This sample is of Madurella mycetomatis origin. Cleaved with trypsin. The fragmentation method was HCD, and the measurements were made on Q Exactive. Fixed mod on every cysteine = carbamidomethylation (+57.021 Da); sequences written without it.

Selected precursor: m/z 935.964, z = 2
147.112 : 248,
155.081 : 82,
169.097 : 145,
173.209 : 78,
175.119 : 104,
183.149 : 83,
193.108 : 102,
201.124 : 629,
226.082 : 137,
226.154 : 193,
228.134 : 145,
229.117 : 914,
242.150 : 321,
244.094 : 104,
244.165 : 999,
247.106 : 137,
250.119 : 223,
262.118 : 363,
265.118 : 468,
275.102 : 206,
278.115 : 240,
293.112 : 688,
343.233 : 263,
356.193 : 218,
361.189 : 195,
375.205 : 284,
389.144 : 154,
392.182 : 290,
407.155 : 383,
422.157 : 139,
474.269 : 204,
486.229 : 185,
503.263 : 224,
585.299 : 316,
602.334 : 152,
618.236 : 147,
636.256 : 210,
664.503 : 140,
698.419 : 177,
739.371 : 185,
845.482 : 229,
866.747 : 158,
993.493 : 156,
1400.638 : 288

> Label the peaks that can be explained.
y1+ +K at 147.11; y2+ +P at 244.17; y3+ +V at 343.23; y6+ +NLQ at 698.42; y7+ +F at 845.48; b2+ +VE at 229.12; b3+ +Y at 392.18; b11+ at 1400.64; y2-H2O+ at 226.15; b5-NH3+ at 618.24; a2+ at 201.12; internal NLQ at 356.19; internal VFN at 361.19; internal FNL at 375.21; internal YEN-H2O at 389.14; internal YEN at 407.16; internal EYE at 422.16; internal VFNL at 474.27; internal FNLQ at 503.26

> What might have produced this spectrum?
VEYENYEVFNLQVPK (0.99)